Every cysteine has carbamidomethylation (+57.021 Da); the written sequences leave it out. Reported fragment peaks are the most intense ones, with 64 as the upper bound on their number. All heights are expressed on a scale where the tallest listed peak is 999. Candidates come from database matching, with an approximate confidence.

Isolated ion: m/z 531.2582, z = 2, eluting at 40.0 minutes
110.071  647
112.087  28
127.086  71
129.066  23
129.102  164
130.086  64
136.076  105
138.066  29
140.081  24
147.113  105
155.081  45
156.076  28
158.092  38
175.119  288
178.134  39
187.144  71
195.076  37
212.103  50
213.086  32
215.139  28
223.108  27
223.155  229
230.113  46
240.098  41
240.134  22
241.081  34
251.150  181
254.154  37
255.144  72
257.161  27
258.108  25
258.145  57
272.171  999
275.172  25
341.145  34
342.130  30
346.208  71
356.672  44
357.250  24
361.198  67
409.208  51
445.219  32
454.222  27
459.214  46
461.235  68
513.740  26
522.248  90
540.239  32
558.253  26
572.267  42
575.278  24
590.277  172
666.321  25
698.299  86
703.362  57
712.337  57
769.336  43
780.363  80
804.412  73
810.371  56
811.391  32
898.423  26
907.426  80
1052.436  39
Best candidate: QETIEDAQK
ID confidence: very high
Elemental formula: C43H72N12O19; Calculated monoisotopic mass: 1060.5037 Da; Mass error: -1.7 ppm; Explained intensity: 26%; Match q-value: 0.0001; Protein: Caspase-8 (Casp8, O89110); Protein positions: 35-43; Order not fixed by the main ion series: Q1-E2
Fragment ions: 147.113 [y1 +K], 275.172 [y2 +Q], 346.208 [y3 +A], 461.235 [y4 +D], 590.277 [y5 +E], 703.362 [y6 +I], 804.412 [y7 +T], 258.108 [b2 +QE], 129.102 [y1-H2O], 130.086 [y1-NH3], 257.161 [y2-H2O], 258.145 [y2-NH3], 572.267 [y5-H2O], 240.098 [b2-H2O], 241.081 [b2-NH3], 341.145 [b3-H2O], 342.130 [b3-NH3], 698.299 [b6-H2O], 769.336 [b7-H2O], 230.113 [a2], 522.248 [precursor-H2O²⁺]

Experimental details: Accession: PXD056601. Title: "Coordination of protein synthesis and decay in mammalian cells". The sample derives from Mus musculus. Digestion: trypsin. Spectra were recorded on Orbitrap Exploris 480 using HCD fragmentation.